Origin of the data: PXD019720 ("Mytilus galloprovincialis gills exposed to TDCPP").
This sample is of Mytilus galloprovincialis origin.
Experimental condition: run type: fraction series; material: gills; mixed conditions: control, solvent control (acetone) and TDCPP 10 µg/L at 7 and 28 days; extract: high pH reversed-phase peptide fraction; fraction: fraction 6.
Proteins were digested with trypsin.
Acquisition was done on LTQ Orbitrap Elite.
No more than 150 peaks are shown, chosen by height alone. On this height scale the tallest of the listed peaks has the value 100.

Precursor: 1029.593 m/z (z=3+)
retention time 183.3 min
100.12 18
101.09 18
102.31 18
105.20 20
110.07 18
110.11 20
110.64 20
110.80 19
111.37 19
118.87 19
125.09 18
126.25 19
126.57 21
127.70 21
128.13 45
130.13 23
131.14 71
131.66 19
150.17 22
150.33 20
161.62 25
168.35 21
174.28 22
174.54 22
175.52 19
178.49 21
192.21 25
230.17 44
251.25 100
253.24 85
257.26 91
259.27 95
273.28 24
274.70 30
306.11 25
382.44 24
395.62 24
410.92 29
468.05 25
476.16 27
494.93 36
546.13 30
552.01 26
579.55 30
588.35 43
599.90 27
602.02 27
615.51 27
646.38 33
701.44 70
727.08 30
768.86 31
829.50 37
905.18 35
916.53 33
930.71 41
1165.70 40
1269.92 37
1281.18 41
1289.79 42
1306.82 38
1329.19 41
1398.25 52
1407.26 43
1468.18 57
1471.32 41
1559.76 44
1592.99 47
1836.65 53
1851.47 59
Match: (+229.16)-SISALQSQLQGDAGVIGK(+229.16)LEQEK(+229.16) (tentative, 60%)
Observed mass: 3085.757 Da
Peak assignments:
reporter ion: 128.13
reporter ion: 130.13
reporter ion: 131.14
whole tag: 230.17
b4: 588.35
b5: 701.44
b6: 829.50
b7: 916.53
y7: 1289.79